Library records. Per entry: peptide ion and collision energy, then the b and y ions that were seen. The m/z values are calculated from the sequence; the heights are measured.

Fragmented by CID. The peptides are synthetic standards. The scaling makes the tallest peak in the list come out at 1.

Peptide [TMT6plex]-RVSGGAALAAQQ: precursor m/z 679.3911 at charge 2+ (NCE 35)
[275.135,0.02] y2
[346.172,0.02] y3
[379.230,0.03] b6²⁺
[386.271,0.02] b1
[414.748,0.05] b7²⁺
[417.209,0.02] y4
[471.290,0.13] b8²⁺
[485.340,0.02] b2
[506.809,0.33] b9²⁺
[530.293,0.03] y5
[542.327,0.32] b10²⁺
[572.372,0.03] b3
[601.330,0.19] y6
[606.357,1.00] b11²⁺
[629.393,0.02] b4
[672.367,0.07] y7
[757.452,0.05] b6
[828.489,0.09] b7
[873.442,0.02] y10
[941.573,0.16] b8
[972.511,0.01] y11
[1012.610,0.19] b9
[1083.647,0.22] b10
[1211.706,0.10] b11

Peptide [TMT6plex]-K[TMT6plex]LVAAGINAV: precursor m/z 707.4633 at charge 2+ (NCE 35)
[303.166,0.01] y3
[471.331,0.11] b5²⁺
[499.842,0.35] b6²⁺
[544.309,0.01] y6
[556.384,0.45] b7²⁺
[587.428,0.04] b1
[613.405,1.00] b8²⁺
[615.346,0.02] y7
[648.924,0.86] b9²⁺
[700.512,0.03] b2
[799.581,0.09] b3
[870.618,0.10] b4
[941.655,0.07] b5
[998.676,0.05] b6
[1111.760,0.11] b7

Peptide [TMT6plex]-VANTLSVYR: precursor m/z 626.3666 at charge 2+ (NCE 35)
[329.239,0.34] b1
[338.182,0.05] y2
[400.276,0.20] b2
[437.251,0.05] y3
[514.319,0.15] b3
[524.283,0.13] y4
[615.366,0.20] b4
[637.367,0.10] y5
[728.450,0.29] b5
[738.414,0.15] y6
[815.482,0.41] b6
[852.457,0.29] y7
[914.551,0.40] b7
[923.495,1.00] y8
[1077.614,0.41] b8

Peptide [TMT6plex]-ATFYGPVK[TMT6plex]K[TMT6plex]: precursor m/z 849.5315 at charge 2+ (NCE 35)
[301.207,0.13] b1
[376.276,0.16] y1
[402.255,0.19] b2
[465.331,0.08] y4²⁺
[493.842,0.15] y5²⁺
[549.323,0.36] b3
[575.373,0.13] y6²⁺
[648.908,0.14] y7²⁺
[661.897,0.27] b8²⁺
[699.431,0.35] y8²⁺
[712.387,0.48] b4
[733.534,0.28] y2
[769.408,0.38] b5
[832.602,0.10] y3
[866.461,0.01] b6
[929.655,0.50] y4
[965.529,0.15] b7
[986.676,1.00] y5
[1149.740,0.51] y6
[1296.808,0.21] y7
[1322.787,0.15] b8
[1397.856,0.26] y8

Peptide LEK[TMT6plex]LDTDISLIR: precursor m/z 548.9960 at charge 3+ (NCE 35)
[175.119,0.20] y1
[201.147,0.07] y3²⁺
[243.134,0.25] b2
[244.663,0.02] y4²⁺
[288.203,0.11] y2
[300.700,0.39] b3²⁺
[301.205,0.03] y5²⁺
[357.242,0.11] b4²⁺
[358.719,0.16] y6²⁺
[401.287,0.20] y3
[409.243,0.13] y7²⁺
[414.755,0.61] b5²⁺
[465.279,0.26] b6²⁺
[466.756,0.05] y8²⁺
[488.319,0.90] y4
[523.298,0.84] y9²⁺
[579.334,0.30] b8²⁺
[600.392,0.51] b3
[601.403,0.62] y5
[622.850,0.15] b9²⁺
[679.392,0.20] b10²⁺
[701.927,1.00] y10²⁺
[713.476,0.15] b4
[716.430,0.59] y6
[735.934,0.51] b11²⁺
[766.448,0.08] y11²⁺
[817.478,0.85] y7
[828.503,0.10] b5
[932.505,0.44] y8
[1045.589,0.05] y9

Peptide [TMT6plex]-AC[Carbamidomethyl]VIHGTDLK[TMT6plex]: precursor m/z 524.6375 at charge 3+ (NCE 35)
[301.207,0.02] b1
[302.697,0.01] y3²⁺
[376.276,0.39] y1
[381.732,0.02] y5²⁺
[405.728,0.79] b5²⁺
[434.239,0.26] b6²⁺
[450.261,0.52] y6²⁺
[461.238,0.20] b2
[484.763,0.19] b7²⁺
[489.360,0.58] y2
[506.803,0.39] y7²⁺
[542.276,0.46] b8²⁺
[556.337,0.01] y8²⁺
[560.306,0.36] b3
[598.818,0.12] b9²⁺
[604.387,0.28] y3
[636.353,0.02] y9²⁺
[673.390,1.00] b4
[705.434,0.26] y4
[762.456,0.81] y5
[810.449,0.09] b5
[899.515,0.08] y6

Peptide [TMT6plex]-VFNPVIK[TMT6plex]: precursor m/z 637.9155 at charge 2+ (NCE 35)
[329.239,0.49] b1
[343.244,0.02] y4²⁺
[376.276,0.49] y1
[476.307,0.38] b2
[489.360,0.33] y2
[588.428,0.08] y3
[590.350,0.84] b3
[685.481,1.00] y4
[687.403,0.06] b4
[786.471,0.23] b5
[799.524,0.34] y5
[899.555,0.27] b6
[946.592,0.74] y6

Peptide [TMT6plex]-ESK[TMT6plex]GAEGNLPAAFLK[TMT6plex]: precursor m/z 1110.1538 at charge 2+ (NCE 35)
[359.213,0.05] b1
[376.276,0.27] y1
[446.245,0.02] b2
[489.360,0.20] y2
[616.338,0.10] b8²⁺
[636.428,0.26] y3
[672.880,0.19] b9²⁺
[707.465,0.21] y4
[708.906,0.04] y12²⁺
[721.406,0.03] b10²⁺
[756.925,0.12] b11²⁺
[778.502,0.08] y5
[792.443,0.24] b12²⁺
[803.503,0.17] b3
[860.524,0.09] b4
[865.978,0.22] b13²⁺
[875.555,1.00] y6
[887.535,0.09] y13²⁺
[922.520,0.15] b14²⁺
[931.051,0.54] y14²⁺
[931.561,0.49] b5
[988.639,0.20] y7
[1060.604,0.64] b6
[1102.682,0.02] y8
[1117.625,0.04] b7
[1159.704,0.45] y9
[1231.668,0.43] b8
[1288.746,0.12] y10
[1344.752,0.78] b9
[1359.783,0.07] y11
[1416.805,0.23] y12
[1441.805,0.04] b10
[1512.842,0.19] b11
[1583.879,0.28] b12
[1730.948,0.23] b13
[1774.063,0.03] y13
[1844.032,0.33] b14
[1861.095,0.13] y14

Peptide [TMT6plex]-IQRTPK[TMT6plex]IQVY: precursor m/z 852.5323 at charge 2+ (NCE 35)
[343.254,0.02] b1
[471.313,0.02] b2
[591.890,0.20] b6²⁺
[617.379,0.01] y8²⁺
[627.414,0.07] b3
[648.432,0.23] b7²⁺
[681.409,0.02] y9²⁺
[712.461,1.00] b8²⁺
[728.462,0.03] b4
[761.995,0.68] b9²⁺
[825.514,0.01] b5
[976.603,0.11] y6
[1077.651,0.05] y7
[1182.772,0.01] b6
[1233.752,0.03] y8
[1295.856,0.02] b7
[1361.810,0.02] y9

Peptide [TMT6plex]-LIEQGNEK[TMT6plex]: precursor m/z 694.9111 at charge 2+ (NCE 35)
[343.254,0.87] b1
[376.276,0.57] y1
[456.338,0.62] b2
[467.246,0.01] y6²⁺
[505.318,0.18] y2
[523.788,0.03] y7²⁺
[585.381,1.00] b3
[619.361,0.18] y3
[676.383,0.73] y4
[713.440,0.41] b4
[770.461,0.09] b5
[804.441,0.58] y5
[884.504,0.21] b6
[933.484,0.96] y6
[1013.547,0.42] b7
[1046.568,0.87] y7

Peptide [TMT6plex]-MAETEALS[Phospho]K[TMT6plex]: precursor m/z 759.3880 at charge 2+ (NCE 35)
[361.211,0.04] b1
[376.276,0.24] y1
[432.248,0.03] b2
[543.274,0.04] y2
[561.290,0.10] b3
[579.286,0.03] y8²⁺
[656.358,0.05] y3
[662.338,0.05] b4
[727.395,1.00] y4
[791.381,0.08] b5
[856.438,0.01] y5
[862.418,0.05] b6
[957.486,0.05] y6
[975.502,0.06] b7
[1142.500,0.04] b8
[1157.565,0.03] y8

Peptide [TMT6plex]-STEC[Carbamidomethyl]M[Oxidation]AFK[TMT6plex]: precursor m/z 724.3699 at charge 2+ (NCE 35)
[317.202,0.23] b1
[376.276,0.77] y1
[418.250,0.24] b2
[451.227,0.02] y5²⁺
[523.344,0.58] y2
[547.292,1.00] b3
[566.272,0.03] y7²⁺
[594.381,0.49] y3
[707.323,0.55] b4
[741.417,0.10] y4
[854.359,0.19] b5
[901.447,0.65] y5
[925.396,0.25] b6
[1030.490,0.16] y6
[1072.464,0.34] b7
[1131.538,0.22] y7